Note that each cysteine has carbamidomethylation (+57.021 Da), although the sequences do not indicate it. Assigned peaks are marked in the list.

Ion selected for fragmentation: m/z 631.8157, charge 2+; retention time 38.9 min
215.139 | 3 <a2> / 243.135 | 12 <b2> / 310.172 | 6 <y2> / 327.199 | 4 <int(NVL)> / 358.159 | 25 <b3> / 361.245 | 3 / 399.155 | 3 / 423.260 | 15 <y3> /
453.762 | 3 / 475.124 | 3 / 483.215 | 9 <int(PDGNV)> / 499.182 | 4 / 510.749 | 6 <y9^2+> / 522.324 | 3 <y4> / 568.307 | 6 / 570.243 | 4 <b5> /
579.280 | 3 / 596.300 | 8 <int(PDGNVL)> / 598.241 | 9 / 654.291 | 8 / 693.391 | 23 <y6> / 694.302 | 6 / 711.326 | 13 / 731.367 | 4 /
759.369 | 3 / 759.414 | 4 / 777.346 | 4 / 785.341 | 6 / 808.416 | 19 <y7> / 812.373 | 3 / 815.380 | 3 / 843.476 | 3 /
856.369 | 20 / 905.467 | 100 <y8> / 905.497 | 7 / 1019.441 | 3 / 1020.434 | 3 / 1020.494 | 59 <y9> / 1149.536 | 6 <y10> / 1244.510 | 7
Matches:
  LEDPDGNVLYK [high]
PTMs: none | Chemical formula: C56H87N13O20 | Matched intensity: 70% | Backbone bonds with an ion: 8 of 10 | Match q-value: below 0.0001 | From protein: Transmembrane p24 trafficking protein 7 (TMED7, A0AAA9T3B1) | Residues the ladder does not order: G6-N7, Y10-K11

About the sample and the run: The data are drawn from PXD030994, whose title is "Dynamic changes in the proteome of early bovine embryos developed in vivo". Sample species: Bos taurus. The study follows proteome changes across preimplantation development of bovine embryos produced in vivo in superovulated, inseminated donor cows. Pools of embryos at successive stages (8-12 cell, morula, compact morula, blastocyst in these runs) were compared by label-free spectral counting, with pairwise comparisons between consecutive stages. Conditions of this sample: strain: Holstein (donor dams); material: pooled embryos; setting: developed in vivo; time: 8-12 cell stage. Protease for the digest: trypsin. Acquisition was done on timsTOF Pro.